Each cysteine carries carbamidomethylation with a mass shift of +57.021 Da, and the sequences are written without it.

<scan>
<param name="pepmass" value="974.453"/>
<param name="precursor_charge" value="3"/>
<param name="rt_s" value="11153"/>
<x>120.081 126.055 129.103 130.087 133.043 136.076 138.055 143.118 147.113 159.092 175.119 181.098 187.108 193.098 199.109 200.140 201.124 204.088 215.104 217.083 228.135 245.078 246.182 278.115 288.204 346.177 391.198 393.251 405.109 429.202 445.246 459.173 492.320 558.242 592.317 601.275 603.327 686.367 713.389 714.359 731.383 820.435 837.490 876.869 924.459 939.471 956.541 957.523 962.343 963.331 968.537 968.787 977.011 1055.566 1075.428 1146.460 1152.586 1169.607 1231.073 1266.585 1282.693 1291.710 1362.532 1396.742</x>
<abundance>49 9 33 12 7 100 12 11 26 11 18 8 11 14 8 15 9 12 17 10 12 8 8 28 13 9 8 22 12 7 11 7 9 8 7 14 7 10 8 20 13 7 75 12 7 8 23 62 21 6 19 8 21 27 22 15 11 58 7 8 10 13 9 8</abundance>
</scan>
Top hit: VDVDECEDIASEYNINSMPTFVFVK [0.99]
Formula: C128H193N29O45S2
Protein match: Thioredoxin (778509, A0FDR1)
Position in protein: 58-82
Organism: Bombyx mori
Order not shown by the fragments: V1-D2, V3-D4, C6-D8, S11-E12, P19-F21
Marked peaks: 120.081 immonium F, 129.103 y1-H2O, 130.087 y1-NH3, 133.043 immonium C(cam), 136.076 immonium Y, 147.113 y1, 181.098 internal PT-H2O, 187.108 a2, 199.109 internal PT, 200.140 internal NI-CO, 215.104 b2, 217.083 internal SE, 228.135 internal NI, 245.078 internal DE, 246.182 y2, 278.115 internal YN, 346.177 internal PTF, 391.198 internal YNI, 393.251 y3, 405.109 internal DEC, 429.202 b4, 445.246 internal PTFV, 459.173 internal DVDE, 492.320 y4, 558.242 b5, 592.317 internal PTFVF, 837.490 y7, 962.343 b8, 968.537 y8, 1055.566 y9, 1075.428 b9, 1146.460 b10, 1152.586 y10-NH3, 1169.607 y10, 1282.693 y11, 1362.532 b12, 1396.742 y12

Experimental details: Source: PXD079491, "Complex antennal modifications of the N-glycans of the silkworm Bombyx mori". Derived from Bombyx mori. The proteins underwent trypsin digestion. Instrument: Q Exactive HF, HCD.